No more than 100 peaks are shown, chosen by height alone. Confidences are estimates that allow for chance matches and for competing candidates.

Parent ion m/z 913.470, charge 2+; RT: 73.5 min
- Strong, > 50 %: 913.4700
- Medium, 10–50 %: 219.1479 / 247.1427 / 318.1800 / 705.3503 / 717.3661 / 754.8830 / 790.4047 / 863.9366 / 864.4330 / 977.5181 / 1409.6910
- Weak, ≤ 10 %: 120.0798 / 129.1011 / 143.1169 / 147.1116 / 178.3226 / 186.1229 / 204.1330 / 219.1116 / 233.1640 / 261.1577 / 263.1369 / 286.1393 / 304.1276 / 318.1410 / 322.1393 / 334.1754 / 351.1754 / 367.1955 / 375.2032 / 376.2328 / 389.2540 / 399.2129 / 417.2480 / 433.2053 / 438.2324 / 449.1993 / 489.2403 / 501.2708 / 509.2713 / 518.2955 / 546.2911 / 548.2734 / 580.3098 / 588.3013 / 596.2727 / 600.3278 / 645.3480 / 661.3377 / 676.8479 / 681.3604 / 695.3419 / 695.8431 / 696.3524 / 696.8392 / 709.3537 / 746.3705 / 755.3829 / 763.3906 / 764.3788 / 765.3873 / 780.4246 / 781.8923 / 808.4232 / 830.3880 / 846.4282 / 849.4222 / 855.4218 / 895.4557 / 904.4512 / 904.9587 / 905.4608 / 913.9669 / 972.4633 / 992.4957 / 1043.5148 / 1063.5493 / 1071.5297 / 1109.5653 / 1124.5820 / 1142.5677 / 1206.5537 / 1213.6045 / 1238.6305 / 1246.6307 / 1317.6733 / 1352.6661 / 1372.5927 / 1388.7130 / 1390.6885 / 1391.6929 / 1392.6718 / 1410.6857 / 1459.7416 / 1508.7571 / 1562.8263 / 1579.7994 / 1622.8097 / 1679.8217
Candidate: VFAVGNNFLFHAAAYGK [secure, 99%]
Modifications: none
Elemental formula: C88H124N22O21
Share of listed intensity explained: 77%
Bond coverage: 15 of 16
Source protein: Eukaryotic translation initiation factor 3 subunit A (TIF32, A0A511K8Y7)
Protein positions: 263-279
Observed mass: 1824.925 Da
Matched peaks: 147.1116 y1, 204.1330 y2, 367.1955 y3, 438.2324 y4, 509.2713 y5, 580.3098 y6, 717.3661 y7, 977.5181 y9, 1124.5820 y10, 1238.6305 y11, 1352.6661 y12, 676.8479 y12++, 1409.6910 y13, 705.3503 y13++, 1508.7571 y14, 754.8830 y14++, 1579.7994 y15, 790.4047 y15++, 863.9366 y16++, 247.1427 b2, 318.1800 b3, 417.2480 b4, 849.4222 b8, 1109.5653 b10, 1246.6307 b11, 1317.6733 b12, 1388.7130 b13, 1459.7416 b14, 1622.8097 b15, 1679.8217 b16, 129.1011 y1-H2O, 186.1229 y2-H2O, 1392.6718 y13-NH3, 696.8392 y13-NH3++, 746.3705 y14-NH3++, 781.8923 y15-NH3++, 855.4218 y16-NH3++, 219.1479 a2, 389.2540 a4, 904.4512 precursor-H2O++, 904.9587 precursor-NH3++, 913.4700 precursor++, 219.1116 int. FA, 233.1640 int. FL-CO, 261.1577 int. FL, 351.1754 int. HAAA, 375.2032 int. NFL, 489.2403 int. NNFL, 120.0798 F immonium, 755.3829 y14++ 13C, 864.4330 y16++ 13C, 905.4608 precursor-NH3++ 13C, 913.9669 precursor++ 13C, 1410.6857 y13 13C

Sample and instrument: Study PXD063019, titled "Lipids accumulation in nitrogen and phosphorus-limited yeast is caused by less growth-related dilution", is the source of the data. Species in the dataset: Yarrowia lipolytica and Rhodotorula toruloides. Recorded for this sample: strain: IFO0880; material: cells; method: label-free data-dependent acquisition, Orbitrap Fusion Lumos. Digestion: trypsin. The fragmentation method was HCD.